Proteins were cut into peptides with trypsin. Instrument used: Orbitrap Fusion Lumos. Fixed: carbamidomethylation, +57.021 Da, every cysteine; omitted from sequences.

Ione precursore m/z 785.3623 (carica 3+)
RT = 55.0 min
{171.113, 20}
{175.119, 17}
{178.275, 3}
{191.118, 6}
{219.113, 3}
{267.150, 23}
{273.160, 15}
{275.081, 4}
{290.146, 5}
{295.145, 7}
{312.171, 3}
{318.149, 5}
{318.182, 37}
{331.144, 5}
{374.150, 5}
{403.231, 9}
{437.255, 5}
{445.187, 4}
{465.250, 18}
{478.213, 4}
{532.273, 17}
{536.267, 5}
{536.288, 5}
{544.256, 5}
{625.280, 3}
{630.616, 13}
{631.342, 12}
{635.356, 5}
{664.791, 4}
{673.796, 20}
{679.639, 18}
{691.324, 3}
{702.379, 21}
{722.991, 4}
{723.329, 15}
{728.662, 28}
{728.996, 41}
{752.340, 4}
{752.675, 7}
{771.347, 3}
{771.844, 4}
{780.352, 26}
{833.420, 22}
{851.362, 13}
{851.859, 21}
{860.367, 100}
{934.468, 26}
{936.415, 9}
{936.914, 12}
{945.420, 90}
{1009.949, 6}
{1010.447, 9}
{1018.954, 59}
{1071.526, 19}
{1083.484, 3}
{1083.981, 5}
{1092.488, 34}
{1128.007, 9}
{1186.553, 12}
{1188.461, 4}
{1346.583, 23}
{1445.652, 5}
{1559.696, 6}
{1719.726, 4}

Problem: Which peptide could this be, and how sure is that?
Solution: VAFFK[+42.0106]CNVCDHTMAVEIDR
Match probability: 0.90
Competing matches: none

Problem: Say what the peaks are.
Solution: 860.367 is y14(2+), 945.420 is y15(2+), 1018.954 is y16(2+), 728.996 is y17(3+) iso1, 318.182 is b3, 1092.488 is y17(2+), 728.662 is y17(3+), 934.468 is y8, 780.352 is y13(2+), 267.150 is int FF-28, 1346.583 is y11, 833.420 is y7, 702.379 is y6, 851.859 is y14-17(2+), 171.113 is b2, 673.796 is y11(2+), 1071.526 is y9, 465.250 is b4, 679.639 is y16(3+), 532.273 is y4, 175.119 is y1, 723.329 is y12(2+), 851.362 is y14-18(2+), 1186.553 is y10, 631.342 is y5, 936.914 is y15-17(2+), 403.231 is y3, 936.415 is y15-18(2+), 1128.007 is y18(2+), 1010.447 is y16-17(2+), 295.145 is int FF, 752.675 is y18(3+) iso1, 191.118 is int AF-28, 1009.949 is y16-18(2+), 1559.696 is y13, 374.150 is int CNV, 1083.981 is y17-17(2+), 437.255 is a4, 536.288 is int AFFK[+42.0106], 544.256 is int K[+42.0106]CNV, 331.144 is int K[+42.0106]C, 536.267 is y9(2+), 1445.652 is y12, 635.356 is b5, 290.146 is y2, 1719.726 is y14, 275.081 is int CN, 664.791 is y11-18(2+), 445.187 is int K[+42.0106]CN, 478.213 is int FK[+42.0106]C, 771.844 is y13-17(2+), 752.340 is y18(3+), 219.113 is int AF, 625.280 is int FFK[+42.0106]C, 1083.484 is y17-18(2+), 771.347 is y13-18(2+)